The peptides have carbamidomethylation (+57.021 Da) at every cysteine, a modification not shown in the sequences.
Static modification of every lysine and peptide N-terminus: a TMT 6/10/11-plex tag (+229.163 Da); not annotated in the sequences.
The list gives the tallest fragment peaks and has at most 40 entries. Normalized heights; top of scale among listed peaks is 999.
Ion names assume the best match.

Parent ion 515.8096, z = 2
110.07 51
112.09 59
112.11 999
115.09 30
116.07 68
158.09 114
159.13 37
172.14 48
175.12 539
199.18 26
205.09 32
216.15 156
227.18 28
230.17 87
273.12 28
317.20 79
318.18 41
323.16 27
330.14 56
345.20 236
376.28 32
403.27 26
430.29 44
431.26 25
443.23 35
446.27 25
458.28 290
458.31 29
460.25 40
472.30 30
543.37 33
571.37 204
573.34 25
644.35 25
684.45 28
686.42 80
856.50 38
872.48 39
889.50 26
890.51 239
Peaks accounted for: 112.09 [imm(R-NH3)], 158.09 [y1-NH3], 175.12 [y1], 199.18 [int(IL-CO)], 227.18 [int(IL)], 230.17 [cleaved tag], 273.12 [y2-NH3], 317.20 [a1], 330.14 [y3-NH3], 345.20 [b1], 430.29 [a2], 443.23 [y4-NH3], 458.28 [b2], 460.25 [y4], 543.37 [a3], 571.37 [b3], 573.34 [y5], 684.45 [b4], 686.42 [y6], 856.50 [b6]
Peptide matches:
#1 DILLGDR - 0.98
Modifications: only the fixed ones
Elemental formula: C42[13C]4H80N11[15N]O14
Precursor mass error: +2.4 ppm
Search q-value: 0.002
Protein's organism: Mus musculus
Order not shown by the fragments: G5-D6

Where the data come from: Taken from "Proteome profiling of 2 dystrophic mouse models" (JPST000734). The sample under study is from Mus musculus. Conditions of this sample: strain: C57BL/6 background; material: tibialis anterior muscle; health: mixed: healthy and Duchenne muscular dystrophy models; time: 16 weeks of age; multiplexed genotypes: wild type, mdx, mdx52 (3 mice each); fraction: IEF fraction 33. Protease for the digest: trypsin. Instrument: Q Exactive, HCD.